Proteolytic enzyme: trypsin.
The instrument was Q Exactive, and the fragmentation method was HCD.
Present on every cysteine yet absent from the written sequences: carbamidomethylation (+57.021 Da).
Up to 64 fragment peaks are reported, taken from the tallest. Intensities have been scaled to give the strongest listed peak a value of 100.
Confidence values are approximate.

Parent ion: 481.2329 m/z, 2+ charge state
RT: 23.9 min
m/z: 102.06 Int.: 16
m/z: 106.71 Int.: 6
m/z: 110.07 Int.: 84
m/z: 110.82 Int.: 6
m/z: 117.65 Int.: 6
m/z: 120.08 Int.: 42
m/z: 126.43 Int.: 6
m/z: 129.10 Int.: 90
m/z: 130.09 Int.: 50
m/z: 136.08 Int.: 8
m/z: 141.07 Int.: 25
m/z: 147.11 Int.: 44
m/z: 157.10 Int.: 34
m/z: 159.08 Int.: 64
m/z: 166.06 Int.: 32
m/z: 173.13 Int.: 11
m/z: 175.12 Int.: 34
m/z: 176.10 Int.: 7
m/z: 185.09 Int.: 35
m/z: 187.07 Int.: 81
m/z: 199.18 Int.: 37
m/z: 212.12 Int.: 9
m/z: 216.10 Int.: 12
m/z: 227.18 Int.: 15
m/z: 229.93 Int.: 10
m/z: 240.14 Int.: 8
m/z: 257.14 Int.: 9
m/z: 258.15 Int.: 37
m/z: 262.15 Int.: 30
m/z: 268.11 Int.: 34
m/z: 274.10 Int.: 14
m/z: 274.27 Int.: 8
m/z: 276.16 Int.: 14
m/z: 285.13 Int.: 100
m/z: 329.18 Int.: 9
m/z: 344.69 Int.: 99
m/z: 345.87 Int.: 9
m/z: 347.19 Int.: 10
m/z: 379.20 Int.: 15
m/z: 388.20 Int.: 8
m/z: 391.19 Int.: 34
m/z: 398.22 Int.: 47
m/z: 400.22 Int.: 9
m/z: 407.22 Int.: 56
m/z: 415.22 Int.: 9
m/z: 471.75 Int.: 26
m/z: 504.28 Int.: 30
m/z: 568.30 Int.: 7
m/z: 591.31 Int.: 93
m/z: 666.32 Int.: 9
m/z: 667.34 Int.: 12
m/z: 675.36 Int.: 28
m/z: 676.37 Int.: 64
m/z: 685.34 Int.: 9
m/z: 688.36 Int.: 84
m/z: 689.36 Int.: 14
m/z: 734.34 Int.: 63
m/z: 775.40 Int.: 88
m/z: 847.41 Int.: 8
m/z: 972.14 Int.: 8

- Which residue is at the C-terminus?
  Arginine [R].

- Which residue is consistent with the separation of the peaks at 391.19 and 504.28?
  Measured gap 113.09 versus residue mass 113.08: a match to leucine or isoleucine (L/I).

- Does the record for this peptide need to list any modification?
  No.

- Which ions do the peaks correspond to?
  175.12: y1 +R
262.15: y2 +S
391.19: y3 +E
504.28: y4 +L
591.31: y5 +S
688.36: y6 +P
344.69: y6++
775.40: y7 +S
388.20: y7++
187.07: b2 +GE
274.10: b3 +S
379.20: y7-H2O++
159.08: a2
102.06: immonium E

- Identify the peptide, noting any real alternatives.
  GESPSLESR, 0.99

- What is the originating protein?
  Polyhomeotic-like protein 3 (PHC3, Q8NDX5), residues 270 to 278.

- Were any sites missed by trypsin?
  None were missed.

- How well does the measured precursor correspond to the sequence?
  Theoretical m/z 481.2329; mass error 0.0 ppm.